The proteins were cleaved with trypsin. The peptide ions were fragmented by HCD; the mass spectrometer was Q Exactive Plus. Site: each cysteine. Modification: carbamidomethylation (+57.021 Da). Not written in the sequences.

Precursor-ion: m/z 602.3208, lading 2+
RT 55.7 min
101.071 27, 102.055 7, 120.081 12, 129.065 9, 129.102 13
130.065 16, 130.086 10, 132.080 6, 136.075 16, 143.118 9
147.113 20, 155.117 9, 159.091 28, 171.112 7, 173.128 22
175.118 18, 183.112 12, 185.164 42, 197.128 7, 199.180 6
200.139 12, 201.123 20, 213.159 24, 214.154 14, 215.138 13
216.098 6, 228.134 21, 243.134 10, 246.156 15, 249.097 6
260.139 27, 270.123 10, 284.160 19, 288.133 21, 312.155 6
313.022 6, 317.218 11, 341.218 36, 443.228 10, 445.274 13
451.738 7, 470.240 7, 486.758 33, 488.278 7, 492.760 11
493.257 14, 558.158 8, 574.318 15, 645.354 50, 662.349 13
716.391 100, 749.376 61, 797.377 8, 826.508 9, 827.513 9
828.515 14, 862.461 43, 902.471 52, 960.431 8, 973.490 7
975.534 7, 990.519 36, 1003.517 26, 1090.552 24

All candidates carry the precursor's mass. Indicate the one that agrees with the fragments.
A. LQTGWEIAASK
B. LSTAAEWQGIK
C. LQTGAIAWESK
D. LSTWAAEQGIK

D, that is, LSTWAAEQGIK.

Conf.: 0.99
Labelled peaks:
147.113: y1
317.218: y3
445.274: y4
574.318: y5
645.354: y6
716.391: y7
902.471: y8
451.738: y8 2+
1003.517: y9
1090.552: y10
201.123: b2
129.102: y1-H2O
130.086: y1-NH3
443.228: y8-NH3 2+
493.257: y9-H2O 2+
183.112: b2-H2O
284.160: b3-H2O
470.240: b4-H2O
173.128: a2
101.071: immonium Q
102.055: immonium E
159.091: immonium W
Apparently also in the isolation window: IVQISSSIEAR, 2+, precursor 601.84. Ions: y1 175.118, b2 213.159, y2 246.156, b3 341.218, y4 488.278, y6 662.349, y7 749.376, y8 862.461, y9 990.519